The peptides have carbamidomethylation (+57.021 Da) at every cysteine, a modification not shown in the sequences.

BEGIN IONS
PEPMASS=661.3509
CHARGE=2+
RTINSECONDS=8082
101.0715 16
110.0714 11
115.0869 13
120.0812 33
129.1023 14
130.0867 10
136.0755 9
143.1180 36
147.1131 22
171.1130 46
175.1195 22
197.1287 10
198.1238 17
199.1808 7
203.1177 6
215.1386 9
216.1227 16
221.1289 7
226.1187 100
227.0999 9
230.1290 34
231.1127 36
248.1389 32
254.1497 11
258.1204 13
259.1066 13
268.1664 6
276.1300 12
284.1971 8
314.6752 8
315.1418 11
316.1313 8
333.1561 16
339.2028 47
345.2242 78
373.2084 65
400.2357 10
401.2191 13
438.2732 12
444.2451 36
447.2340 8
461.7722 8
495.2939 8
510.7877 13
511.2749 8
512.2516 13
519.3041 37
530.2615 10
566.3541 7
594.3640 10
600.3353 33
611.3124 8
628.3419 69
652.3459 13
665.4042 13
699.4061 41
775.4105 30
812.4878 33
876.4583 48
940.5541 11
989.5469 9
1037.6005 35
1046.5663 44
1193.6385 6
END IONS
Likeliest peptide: QFGLTFPADGIR
Confidence: 0.99
PTMs: none
Error: +3.5 ppm
Share of listed intensity explained: 35%
Source protein: SH3 domain-containing protein (eps-8, A0A4V6M3U0)
Protein's organism: Caenorhabditis elegans
Order not fixed by the main ion series: P7-D9, G10-I11
Fragment ions: y3 at 345.2242, y6 at 628.3419, y8 at 876.4583, y10 at 1046.5663, F immonium at 120.0812, a2 at 248.1389, y7 at 775.4105, y1 at 175.1195, a1 at 101.0715, b3 at 333.1561, b2-NH3 at 259.1066, b2-H2O at 258.1204, precursor-H2O^2 at 652.3459, b3-H2O at 315.1418, b5-NH3 at 530.2615, y9 at 989.5469, b3-NH3 at 316.1313, y6^2 at 314.6752, y6-NH3 at 611.3124, y11 at 1193.6385

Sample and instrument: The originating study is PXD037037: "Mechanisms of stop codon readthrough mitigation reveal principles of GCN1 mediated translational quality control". Organisms in this study: Caenorhabditis elegans and Homo sapiens. Protein digestion was performed with trypsin. Spectra from Q Exactive HF, fragmentation method HCD.